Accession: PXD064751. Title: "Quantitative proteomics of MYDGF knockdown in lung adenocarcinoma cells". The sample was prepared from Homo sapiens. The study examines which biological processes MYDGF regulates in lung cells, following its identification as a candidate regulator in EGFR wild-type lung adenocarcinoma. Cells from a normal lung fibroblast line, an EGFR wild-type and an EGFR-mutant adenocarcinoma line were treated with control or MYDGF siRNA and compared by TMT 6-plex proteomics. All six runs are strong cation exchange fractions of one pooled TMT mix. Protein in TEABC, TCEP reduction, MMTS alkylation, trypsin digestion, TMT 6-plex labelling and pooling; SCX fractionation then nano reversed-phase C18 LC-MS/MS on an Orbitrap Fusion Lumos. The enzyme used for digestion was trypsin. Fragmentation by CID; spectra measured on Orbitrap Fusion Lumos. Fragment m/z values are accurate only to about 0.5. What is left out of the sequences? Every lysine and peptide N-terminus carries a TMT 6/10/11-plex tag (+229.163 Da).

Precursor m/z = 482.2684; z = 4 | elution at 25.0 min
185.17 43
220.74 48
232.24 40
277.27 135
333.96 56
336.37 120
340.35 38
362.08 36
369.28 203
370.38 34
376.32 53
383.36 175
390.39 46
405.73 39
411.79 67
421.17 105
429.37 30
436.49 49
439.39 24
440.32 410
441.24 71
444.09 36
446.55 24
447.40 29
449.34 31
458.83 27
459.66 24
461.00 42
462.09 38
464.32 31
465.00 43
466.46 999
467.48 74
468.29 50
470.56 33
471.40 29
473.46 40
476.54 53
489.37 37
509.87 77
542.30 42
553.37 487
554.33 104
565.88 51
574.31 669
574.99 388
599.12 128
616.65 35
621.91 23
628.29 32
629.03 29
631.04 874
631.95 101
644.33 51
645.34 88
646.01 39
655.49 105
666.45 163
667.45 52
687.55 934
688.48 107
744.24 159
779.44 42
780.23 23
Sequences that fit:
1) ARVDEAM[Oxidation]ELIIAHGR: almost certain
Calculated mass: 1925.0356 Da; Bond coverage: 7 of 14; Organism: Homo sapiens; Precursor neutral mass: 1925.044 Da; Residues whose order the peaks leave open: A1-D4, E5-E8, G14-R15
Annotated peaks:
  232.24 y2
  277.27 y5++
  336.37 b4++
  369.28 y3
  370.38 y3 M+1
  429.37 a2
  439.39 b2-H2O
  440.32 y4
  441.24 y4 M+1
  553.37 y5
  554.33 y5 M+1
  574.31 b8++
  631.04 b9++
  666.45 y6
  667.45 y6 M+1
  687.55 b10++
  744.24 b11++